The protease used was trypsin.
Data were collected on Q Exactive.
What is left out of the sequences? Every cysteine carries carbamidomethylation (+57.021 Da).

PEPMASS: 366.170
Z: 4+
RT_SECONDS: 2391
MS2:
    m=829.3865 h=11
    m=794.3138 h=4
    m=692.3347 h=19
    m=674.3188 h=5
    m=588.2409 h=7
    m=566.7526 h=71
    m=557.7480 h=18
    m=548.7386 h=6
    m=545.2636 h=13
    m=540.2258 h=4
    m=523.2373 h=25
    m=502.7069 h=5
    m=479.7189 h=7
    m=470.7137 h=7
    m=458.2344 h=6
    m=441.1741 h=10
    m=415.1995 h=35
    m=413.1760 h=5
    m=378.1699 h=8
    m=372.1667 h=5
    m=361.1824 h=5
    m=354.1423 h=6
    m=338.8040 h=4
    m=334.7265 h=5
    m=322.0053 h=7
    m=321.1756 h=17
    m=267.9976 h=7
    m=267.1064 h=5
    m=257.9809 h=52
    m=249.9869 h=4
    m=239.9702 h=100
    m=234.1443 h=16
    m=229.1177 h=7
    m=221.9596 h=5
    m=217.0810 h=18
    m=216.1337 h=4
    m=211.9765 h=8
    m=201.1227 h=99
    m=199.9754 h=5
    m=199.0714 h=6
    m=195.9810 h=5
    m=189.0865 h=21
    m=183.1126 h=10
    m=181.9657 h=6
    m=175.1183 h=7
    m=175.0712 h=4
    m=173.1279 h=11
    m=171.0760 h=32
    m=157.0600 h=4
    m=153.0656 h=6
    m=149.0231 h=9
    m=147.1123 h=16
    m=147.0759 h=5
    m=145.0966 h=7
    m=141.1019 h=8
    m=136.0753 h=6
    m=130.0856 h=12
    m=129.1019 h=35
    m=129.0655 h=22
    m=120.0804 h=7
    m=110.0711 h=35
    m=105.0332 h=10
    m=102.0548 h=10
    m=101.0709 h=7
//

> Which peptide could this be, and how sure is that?
  TDLSSEHFSHSSK (firm, 99%)

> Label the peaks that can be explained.
y1: 147.11
y2: 234.14
y3: 321.18
y4: 458.23
y5: 545.26
y6: 692.33
y7: 829.39
y7(2+): 415.20
y8(2+): 479.72
y9(2+): 523.24
y10(2+): 566.75
y10(3+): 378.17
b2: 217.08
y1-18: 129.10
y1-17: 130.09
y2-18: 216.13
y6-18: 674.32
y8-18(2+): 470.71
y10-18(2+): 557.75
b2-18: 199.07
a2: 189.09
internal-SEH: 354.14
internal-HFS: 372.17
internal-SSEH: 441.17
imm. E: 102.05
imm. H: 110.07
imm. F: 120.08

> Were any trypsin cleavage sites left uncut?
Zero missed sites.

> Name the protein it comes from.
Sperm-associated antigen 5 (SPAG5, Q96R06, Homo sapiens), residues 76 to 88.

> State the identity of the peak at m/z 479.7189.
Assignment for m/z 479.7189: y8(2+), i.e. the last 8 residues (EHFSHSSK), charge 2+.